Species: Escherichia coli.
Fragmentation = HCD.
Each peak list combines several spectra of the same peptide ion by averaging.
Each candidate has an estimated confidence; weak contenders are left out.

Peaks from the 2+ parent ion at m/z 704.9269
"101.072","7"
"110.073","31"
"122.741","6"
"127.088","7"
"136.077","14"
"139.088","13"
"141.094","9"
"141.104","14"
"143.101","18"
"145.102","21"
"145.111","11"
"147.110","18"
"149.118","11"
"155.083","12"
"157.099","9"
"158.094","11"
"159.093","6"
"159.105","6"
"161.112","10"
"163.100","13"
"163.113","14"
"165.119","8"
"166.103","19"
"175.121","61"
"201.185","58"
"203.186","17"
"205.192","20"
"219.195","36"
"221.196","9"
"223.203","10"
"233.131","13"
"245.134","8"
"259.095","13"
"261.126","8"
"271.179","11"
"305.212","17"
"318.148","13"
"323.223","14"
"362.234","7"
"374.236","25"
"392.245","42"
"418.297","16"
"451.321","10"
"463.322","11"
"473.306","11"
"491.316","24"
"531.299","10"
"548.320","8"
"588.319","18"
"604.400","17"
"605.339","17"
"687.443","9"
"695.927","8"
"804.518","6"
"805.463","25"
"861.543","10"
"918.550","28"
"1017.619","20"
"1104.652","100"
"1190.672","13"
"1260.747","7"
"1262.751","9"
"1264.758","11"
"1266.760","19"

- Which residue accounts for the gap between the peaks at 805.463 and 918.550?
  The residue mass of leucine or isoleucine (L/I) is 113.084, which matches the gap of 113.087.

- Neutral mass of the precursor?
  1407.839 Da, which is the difference m/z − 1.00728 multiplied by 2.

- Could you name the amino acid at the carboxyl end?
  Arginine, i.e. R.

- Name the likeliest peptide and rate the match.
  [iTRAQ8plex]-SVITVGPYLR (confidence 99%)

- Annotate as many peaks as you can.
  175.121 = y1, 548.320 = y4, 605.339 = y5, 805.463 = y7, 918.550 = y8, 1017.619 = y9, 392.245 = b1, 491.316 = b2, 604.400 = b3, 804.518 = b5, 861.543 = b6, 158.094 = y1-NH3, 271.179 = y2-NH3, 531.299 = y4-NH3, 588.319 = y5-NH3, 473.306 = b2-H2O, 687.443 = b4-H2O, 463.322 = a2, 695.927 = prec-H2O^2+, 318.148 = internal-GPY, 136.077 = immonium Y, 305.212 = intact tag